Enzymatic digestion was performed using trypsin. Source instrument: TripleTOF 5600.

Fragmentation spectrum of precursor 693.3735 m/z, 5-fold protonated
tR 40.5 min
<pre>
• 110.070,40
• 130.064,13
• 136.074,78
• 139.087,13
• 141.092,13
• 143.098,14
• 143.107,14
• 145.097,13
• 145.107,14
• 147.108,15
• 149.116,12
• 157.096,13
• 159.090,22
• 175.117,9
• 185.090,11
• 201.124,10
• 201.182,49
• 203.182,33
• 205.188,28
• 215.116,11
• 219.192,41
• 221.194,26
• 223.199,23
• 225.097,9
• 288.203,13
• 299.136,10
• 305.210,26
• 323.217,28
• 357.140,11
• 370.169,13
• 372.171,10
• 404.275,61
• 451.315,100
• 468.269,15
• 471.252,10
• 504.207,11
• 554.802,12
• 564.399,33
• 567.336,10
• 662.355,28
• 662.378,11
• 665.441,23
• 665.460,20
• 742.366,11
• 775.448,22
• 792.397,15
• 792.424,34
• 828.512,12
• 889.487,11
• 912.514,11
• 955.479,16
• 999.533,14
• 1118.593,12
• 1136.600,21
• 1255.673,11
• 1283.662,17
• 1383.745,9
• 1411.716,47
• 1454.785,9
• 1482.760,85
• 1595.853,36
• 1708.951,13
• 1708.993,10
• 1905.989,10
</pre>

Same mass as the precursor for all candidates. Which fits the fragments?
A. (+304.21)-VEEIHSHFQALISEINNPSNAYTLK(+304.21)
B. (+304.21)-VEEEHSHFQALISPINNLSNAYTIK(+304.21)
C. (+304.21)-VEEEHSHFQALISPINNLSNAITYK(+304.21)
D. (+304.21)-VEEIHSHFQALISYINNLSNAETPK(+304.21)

Pick A, (+304.21)-VEEIHSHFQALISEINNPSNAYTLK(+304.21). Series b and y, matched ions: 16 for A, 6 for B, 4 for C and 13 for D.

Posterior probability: 0.99
Peak identities:
| m/z | ion |
|---|---|
| 451.315 | y1 |
| 564.399 | y2 |
| 665.441 | y3 |
| 828.512 | y4 |
| 404.275 | b1 |
| 662.355 | b3 |
| 775.448 | b4 |
| 912.514 | b5 |
| 999.533 | b6 |
| 1136.600 | b7 |
| 1283.662 | b8 |
| 1411.716 | b9 |
| 471.252 | b9³⁺ |
| 1482.760 | b10 |
| 1595.853 | b11 |
| 1708.951 | b12 |
| 1118.593 | b7-H2O |
| 889.487 | b13-H2O²⁺ |
| 1255.673 | a8 |
| 157.096 | internal-PS-CO |
| 185.090 | internal-PS |
| 201.124 | internal-IS |
| 225.097 | internal-HS |
| 299.136 | internal-NPS |
| 370.169 | internal-PSNA |
| 110.070 | imm H |
| 136.074 | imm Y |
| 305.210 | whole tag |